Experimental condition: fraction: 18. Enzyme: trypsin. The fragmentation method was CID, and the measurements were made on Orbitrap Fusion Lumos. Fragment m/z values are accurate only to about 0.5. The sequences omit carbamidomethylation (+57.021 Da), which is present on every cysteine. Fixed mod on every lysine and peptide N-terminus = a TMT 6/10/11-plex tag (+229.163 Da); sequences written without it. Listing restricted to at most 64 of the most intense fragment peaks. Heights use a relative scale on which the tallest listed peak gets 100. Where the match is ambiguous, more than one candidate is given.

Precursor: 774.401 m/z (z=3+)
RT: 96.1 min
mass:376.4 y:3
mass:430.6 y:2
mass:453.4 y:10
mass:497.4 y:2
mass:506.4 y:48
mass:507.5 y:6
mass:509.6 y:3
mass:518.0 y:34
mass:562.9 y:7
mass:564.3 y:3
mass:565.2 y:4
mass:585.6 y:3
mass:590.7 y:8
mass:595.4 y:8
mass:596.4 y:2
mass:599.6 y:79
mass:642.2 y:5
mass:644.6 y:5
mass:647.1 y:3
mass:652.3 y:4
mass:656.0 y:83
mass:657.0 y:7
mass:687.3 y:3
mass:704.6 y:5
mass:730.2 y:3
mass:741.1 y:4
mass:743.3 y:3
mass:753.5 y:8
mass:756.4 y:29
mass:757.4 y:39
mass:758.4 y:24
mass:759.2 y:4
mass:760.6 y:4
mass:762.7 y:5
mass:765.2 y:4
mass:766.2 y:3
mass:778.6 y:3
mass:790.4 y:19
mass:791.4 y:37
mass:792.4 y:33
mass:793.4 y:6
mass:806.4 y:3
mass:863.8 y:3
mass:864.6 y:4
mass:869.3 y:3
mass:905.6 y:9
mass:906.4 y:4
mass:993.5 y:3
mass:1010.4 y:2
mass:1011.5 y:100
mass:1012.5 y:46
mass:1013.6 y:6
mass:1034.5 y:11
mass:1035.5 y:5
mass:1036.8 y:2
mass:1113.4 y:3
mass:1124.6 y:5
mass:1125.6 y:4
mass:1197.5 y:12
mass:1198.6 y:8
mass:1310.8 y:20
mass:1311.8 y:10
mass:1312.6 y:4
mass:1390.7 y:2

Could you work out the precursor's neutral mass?
Subtract 1.00728 from the m/z and multiply the result by 3: 2320.181 Da.

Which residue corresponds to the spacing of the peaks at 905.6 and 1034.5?
The difference is 128.9, which corresponds to glutamate (E), residue mass 129.0.

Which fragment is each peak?
y1 = 376.4, y3 = 652.3, y6 = 1011.5, y6++ = 506.4, y7 = 1124.6, y8++ = 644.6, b4 = 595.4, b7 = 905.6, b8 = 1034.5, b8++ = 518.0, b9 = 1197.5, b9++ = 599.6, b10 = 1310.8, b10++ = 656.0, b11++ = 704.6, y6-H2O = 993.5, a3 = 453.4, b4 13C = 596.4, b7 13C = 906.4, y6 13C = 1012.5, b8 13C = 1035.5, y7 13C = 1125.6, b9 13C = 1198.6, b10 13C = 1311.8

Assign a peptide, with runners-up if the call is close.
1. GPPNPNVEYIPFDEM[Oxidation]K, 99%

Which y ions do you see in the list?
y1, y3, y6, y7 and y8.